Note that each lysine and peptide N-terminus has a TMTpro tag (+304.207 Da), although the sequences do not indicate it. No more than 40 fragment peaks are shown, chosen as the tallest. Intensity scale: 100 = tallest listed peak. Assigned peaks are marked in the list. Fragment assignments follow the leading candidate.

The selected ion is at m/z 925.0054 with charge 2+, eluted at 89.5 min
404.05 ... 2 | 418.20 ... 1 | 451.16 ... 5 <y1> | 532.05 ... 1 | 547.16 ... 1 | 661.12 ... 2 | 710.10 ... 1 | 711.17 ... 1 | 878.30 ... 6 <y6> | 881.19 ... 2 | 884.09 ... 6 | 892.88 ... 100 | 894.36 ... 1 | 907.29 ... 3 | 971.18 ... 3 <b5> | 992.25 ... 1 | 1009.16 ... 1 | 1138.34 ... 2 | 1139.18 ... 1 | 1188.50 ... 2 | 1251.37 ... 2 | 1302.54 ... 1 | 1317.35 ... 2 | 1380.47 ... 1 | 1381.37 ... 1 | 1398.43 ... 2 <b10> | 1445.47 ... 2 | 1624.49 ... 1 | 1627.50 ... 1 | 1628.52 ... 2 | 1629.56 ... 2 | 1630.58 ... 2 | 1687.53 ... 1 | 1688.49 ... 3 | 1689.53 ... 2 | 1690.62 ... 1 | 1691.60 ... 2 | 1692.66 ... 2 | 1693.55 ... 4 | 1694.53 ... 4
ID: LEYM(+15.99)NPGSSVK 0.85; else VQEGYQELM(+15.99)K 0.05
Another sequence also explains some of the peaks.
Precursor mass error: +0.8 ppm
Bonds covered: 2 of 10
Stretches of unproven order: L1-N5, P6-V10

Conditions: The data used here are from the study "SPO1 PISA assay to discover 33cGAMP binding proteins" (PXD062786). This one is from Bacillus phage SPO1. Conditions of this sample: material: phage-infected cell lysate; extract: soluble protein after heat treatment (PISA); multiplexed conditions: buffer control, 3′3′-cGAMP 200 µM, 3′3′-cGG 200 µM; heat gradient 48–58 °C. Proteolysis: trypsin. Spectra from Orbitrap Eclipse, fragmentation method CID. MS2 resolution: low (0.5 m/z tolerance).